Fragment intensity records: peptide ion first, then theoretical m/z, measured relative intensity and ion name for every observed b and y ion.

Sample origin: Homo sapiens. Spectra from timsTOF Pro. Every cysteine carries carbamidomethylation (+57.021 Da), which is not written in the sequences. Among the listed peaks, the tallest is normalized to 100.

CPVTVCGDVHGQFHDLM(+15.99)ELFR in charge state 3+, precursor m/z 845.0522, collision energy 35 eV
357.159	43	b3
458.207	38	b4
557.275	65	b5
564.314	29	y4
704.838	100	y11++
824.433	32	y6
939.460	28	y7
988.941	24	y16++
1038.475	27	y17++
1088.999	16	y18++

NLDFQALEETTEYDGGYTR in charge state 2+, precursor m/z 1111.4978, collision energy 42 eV
276.167	61	y2
343.161	100	b3
490.230	76	b4
496.251	68	y4
553.273	34	y5
618.288	70	b5
668.300	37	y6
689.325	38	b6
802.409	42	b7
831.363	53	y7
931.452	88	b8
960.406	11	y8
1060.495	49	b9
1061.453	43	y9
1161.542	49	b10
1162.501	14	y10
1291.544	29	y11
1391.633	17	b12
1420.586	28	y12
1533.670	12	y13

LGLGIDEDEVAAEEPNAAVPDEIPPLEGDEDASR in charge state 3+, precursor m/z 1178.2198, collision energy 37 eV
333.188	15	y3
454.302	10	b5
544.746	11	y10++
569.329	13	b6
593.273	30	y11++
649.815	8	y12++
692.285	10	y6
698.372	11	b7
749.306	20	y7
813.399	7	b8
820.376	100	y15++
869.910	20	y16++
878.349	1	y8
905.429	3	y17++
940.947	11	y18++
942.441	13	b9
1041.510	7	b10
1046.495	12	y20++
1088.485	11	y10
1111.016	9	y21++
1112.547	5	b11
1175.538	20	y22++
1183.584	3	b12
1185.538	30	y11
1211.056	18	y23++
1246.575	17	y24++
1312.627	8	b13
1441.669	3	b14
1639.745	3	y15

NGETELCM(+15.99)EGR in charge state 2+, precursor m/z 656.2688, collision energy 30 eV
232.140	30	y2
301.114	72	b3
361.183	34	y3
402.162	26	b4
508.218	90	y4
531.205	34	b5
644.289	36	b6
668.249	99	y5
781.333	100	y6
804.319	11	b7
910.376	24	y7
1011.423	64	y8
1197.487	31	y10

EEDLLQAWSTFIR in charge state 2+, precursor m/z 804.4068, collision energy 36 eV
259.092	71	b2
288.203	43	y2
374.119	59	b3
435.271	58	y3
487.203	60	b4
536.319	19	y4
600.288	66	b5
623.351	47	y5
728.346	51	b6
799.383	19	b7
809.430	100	y6
880.468	54	y7
985.463	20	b8
1008.526	31	y8
1072.495	33	b9
1121.610	16	y9

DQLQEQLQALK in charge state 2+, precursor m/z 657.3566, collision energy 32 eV
244.093	100	b2
260.197	46	y2
331.234	62	y3
357.177	53	b3
459.293	97	y4
485.235	28	b4
572.377	60	y5
614.278	60	b5
700.435	29	y6
742.337	18	b6
829.478	51	y7
855.421	3	b7
957.536	30	y8
1054.516	20	b9
1070.620	26	y9

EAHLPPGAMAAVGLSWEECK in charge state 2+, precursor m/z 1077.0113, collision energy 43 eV
338.146	45	b3
451.230	54	b4
565.229	28	y4
702.357	33	b7
751.308	54	y5
838.340	51	y6
904.435	46	b9
951.424	23	y7
1008.445	34	y8
1046.509	100	b11
1107.514	19	y9
1145.577	60	b12
1702.793	14	y16

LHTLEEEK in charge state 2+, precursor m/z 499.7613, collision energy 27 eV
251.150	59	b2
276.155	84	y2
352.198	41	b3
405.198	32	y3
534.241	43	y4
594.325	38	b5
647.325	34	y5
723.367	100	b6
748.372	47	y6
852.410	17	b7
885.431	25	y7

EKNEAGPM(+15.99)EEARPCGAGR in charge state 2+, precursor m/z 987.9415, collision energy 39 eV
372.188	56	b3
773.384	89	y7
973.463	100	y9
1002.420	28	b9
1346.594	89	y12
1403.615	88	y13

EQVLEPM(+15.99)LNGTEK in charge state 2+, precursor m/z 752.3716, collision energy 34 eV
258.108	100	b2
357.177	95	b3
470.261	67	b4
548.267	49	y5
599.304	28	b5
661.352	33	y6
696.356	46	b6
808.387	42	y7
905.440	34	y8
1034.482	38	y9
1147.566	14	y10
1246.635	31	y11

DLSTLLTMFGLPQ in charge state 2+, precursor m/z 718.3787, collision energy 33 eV
244.129	91	y2
530.282	83	b5
744.414	84	b7
793.391	100	y7
1019.559	71	y9